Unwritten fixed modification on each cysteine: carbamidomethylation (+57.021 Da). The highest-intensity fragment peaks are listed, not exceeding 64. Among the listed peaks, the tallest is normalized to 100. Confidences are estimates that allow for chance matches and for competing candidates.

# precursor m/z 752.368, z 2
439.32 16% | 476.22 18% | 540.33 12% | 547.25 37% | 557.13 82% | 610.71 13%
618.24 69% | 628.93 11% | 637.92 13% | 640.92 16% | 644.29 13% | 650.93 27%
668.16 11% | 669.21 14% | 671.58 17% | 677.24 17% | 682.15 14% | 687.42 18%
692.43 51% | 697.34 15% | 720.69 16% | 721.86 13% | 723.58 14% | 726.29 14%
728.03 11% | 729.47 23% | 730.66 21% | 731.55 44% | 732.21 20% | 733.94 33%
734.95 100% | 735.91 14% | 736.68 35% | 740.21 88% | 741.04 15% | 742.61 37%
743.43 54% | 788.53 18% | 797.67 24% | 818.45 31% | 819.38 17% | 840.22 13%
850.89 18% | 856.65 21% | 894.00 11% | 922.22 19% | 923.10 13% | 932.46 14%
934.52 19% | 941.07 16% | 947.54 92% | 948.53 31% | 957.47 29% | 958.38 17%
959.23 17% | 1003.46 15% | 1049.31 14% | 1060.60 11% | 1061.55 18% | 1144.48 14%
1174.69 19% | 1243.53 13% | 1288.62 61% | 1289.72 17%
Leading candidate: SQNNLESIAADVDK
Probability correct: 0.99
Modified residues: none; Molecular formula: C61H102N18O26; Matched intensity: 41%; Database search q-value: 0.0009; Source protein: Uncharacterized protein (KP509_27G011900, A0A8T2RGC4); Residues: 96-109; Organism: Ceratopteris richardii
Peak identities: 476.22 = y4, 547.25 = y5, 618.24 = y6, 731.55 = y7, 818.45 = y8, 947.54 = y9, 1060.60 = y10, 1174.69 = y11, 1288.62 = y12, 557.13 = b5, 957.47 = b9, 540.33 = b5-NH3, 668.16 = b6-H2O, 669.21 = b6-NH3, 743.43 = precursor-H2O++, 819.38 = y8 isotope, 948.53 = y9 isotope, 958.38 = b9 isotope, 1289.72 = y12 isotope

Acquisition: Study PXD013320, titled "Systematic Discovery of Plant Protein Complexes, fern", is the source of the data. Sample: Ceratopteris richardii. Conditions of this sample: run type: fraction series; material: frond extract; extract: native extract, size exclusion chromatography. The sample was digested using trypsin. Run on Orbitrap Fusion. Fragment m/z values are accurate only to about 0.5.